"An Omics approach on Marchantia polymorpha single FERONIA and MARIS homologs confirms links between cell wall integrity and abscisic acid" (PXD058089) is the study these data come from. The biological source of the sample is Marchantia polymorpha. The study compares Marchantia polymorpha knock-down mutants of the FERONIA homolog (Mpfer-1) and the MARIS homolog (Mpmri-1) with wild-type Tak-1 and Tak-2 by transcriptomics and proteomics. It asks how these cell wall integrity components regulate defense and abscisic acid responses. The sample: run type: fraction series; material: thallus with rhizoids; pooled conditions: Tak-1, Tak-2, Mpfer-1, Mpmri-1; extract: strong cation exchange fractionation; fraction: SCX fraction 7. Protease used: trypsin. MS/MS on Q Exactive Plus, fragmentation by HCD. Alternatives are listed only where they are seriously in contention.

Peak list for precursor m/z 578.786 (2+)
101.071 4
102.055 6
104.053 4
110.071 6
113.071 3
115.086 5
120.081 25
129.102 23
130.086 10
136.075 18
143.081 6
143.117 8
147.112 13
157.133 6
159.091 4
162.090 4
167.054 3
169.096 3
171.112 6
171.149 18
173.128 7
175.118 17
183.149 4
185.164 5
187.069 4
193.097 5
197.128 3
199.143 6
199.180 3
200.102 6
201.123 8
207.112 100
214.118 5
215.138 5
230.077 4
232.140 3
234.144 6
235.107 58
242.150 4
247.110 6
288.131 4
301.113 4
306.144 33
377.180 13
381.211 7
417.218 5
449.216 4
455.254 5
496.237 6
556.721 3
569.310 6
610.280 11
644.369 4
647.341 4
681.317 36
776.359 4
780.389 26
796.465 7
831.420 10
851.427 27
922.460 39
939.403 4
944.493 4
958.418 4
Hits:
  SFAAVANDFSK, 99%
Mods: none
Calculated mass: 1155.5560 Da
Backbone bonds with an ion: 9 of 10
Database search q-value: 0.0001
Precursor neutral mass: 1155.557 Da
Peak assignments: 115.086 -> internal AA-CO, 120.081 -> F immonium, 129.102 -> y1-H2O+, 130.086 -> y1-NH3+, 143.081 -> internal AA, 143.117 -> internal AV-CO, 147.112 -> y1+, 171.112 -> internal AV, 207.112 -> a2+, 230.077 -> internal ND, 234.144 -> y2+, 235.107 -> b2+, 242.150 -> internal AAV, 288.131 -> b3-H2O+, 301.113 -> internal AND, 306.144 -> b3+, 377.180 -> b4+, 381.211 -> y3+, 496.237 -> y4+, 610.280 -> y5+, 681.317 -> y6+, 776.359 -> b8+, 780.389 -> y7+, 851.427 -> y8+, 922.460 -> y9+